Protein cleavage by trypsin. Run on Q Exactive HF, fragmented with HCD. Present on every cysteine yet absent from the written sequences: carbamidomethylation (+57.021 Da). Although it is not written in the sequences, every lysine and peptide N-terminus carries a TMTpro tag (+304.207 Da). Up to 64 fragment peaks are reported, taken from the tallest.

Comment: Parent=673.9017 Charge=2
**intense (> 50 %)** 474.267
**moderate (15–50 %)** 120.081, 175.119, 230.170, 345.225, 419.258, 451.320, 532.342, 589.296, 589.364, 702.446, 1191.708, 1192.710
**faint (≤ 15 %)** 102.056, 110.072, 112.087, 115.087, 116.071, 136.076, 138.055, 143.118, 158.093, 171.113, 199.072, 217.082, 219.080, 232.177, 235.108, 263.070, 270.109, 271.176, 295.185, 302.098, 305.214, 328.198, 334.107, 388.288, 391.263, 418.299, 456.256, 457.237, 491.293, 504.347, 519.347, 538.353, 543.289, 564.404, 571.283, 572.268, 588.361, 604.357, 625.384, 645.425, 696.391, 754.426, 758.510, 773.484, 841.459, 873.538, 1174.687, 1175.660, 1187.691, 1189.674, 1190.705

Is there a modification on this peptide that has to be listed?
Yes: deamidation on N5.

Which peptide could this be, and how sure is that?
NILLN(+0.98)EGIR
Certainty: near certain, 99%

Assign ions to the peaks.
102.06 E immonium, 112.09 R-NH3 immonium, 143.12 GI-CO internal, 158.09 y1-NH3, 171.11 GI internal, 175.12 y1, 271.18 y2-NH3, 302.10 N(+0.98)EG internal, 305.21 intact tag, 328.20 y3-NH3, 345.23 y3, 391.26 a1, 419.26 b1, 456.26 y4-H2O, 457.24 y4-NH3, 474.27 y4, 504.35 a2, 532.34 b2, 571.28 y5-H2O, 572.27 y5-NH3, 589.30 y5, 645.43 b3, 758.51 b4, 873.54 b5

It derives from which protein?
Photosystem II D2 protein (psbD, P56761), residues 319 to 327.

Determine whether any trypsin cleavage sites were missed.
Missed sites: 0.

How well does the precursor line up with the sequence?
The expected m/z is 673.9018, making the error -0.1 ppm.